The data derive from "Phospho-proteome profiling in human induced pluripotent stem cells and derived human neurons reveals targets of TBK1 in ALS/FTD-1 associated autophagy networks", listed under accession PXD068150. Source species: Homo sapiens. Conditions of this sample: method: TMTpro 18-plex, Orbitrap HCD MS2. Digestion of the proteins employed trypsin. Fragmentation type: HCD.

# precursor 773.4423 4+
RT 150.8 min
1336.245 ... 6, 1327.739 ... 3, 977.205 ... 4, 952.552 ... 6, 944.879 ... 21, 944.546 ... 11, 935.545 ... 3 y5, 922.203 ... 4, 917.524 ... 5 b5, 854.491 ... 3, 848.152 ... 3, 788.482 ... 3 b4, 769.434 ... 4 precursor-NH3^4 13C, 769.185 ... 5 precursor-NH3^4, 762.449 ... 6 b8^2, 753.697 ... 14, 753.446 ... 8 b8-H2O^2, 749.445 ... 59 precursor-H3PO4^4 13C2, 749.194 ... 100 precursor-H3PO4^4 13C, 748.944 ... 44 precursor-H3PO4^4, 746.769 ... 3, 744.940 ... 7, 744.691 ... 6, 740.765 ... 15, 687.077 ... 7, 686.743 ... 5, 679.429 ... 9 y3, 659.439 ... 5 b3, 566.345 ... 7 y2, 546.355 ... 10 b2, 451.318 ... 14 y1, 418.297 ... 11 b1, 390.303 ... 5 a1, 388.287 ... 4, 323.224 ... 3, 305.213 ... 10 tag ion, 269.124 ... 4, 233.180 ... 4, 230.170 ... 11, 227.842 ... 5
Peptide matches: {"[TMTpro]-LQIEESSK[TMTpro]PVRLS[Phospho]QQLDK[TMTpro]": "low, 55%", "[TMTpro]-LQIEES[Phospho]SK[TMTpro]PVRLSQQLDK[TMTpro]": "very low, 25%", "[TMTpro]-LQIEESS[Phospho]K[TMTpro]PVRLSQQLDK[TMTpro]": "very low, 20%"}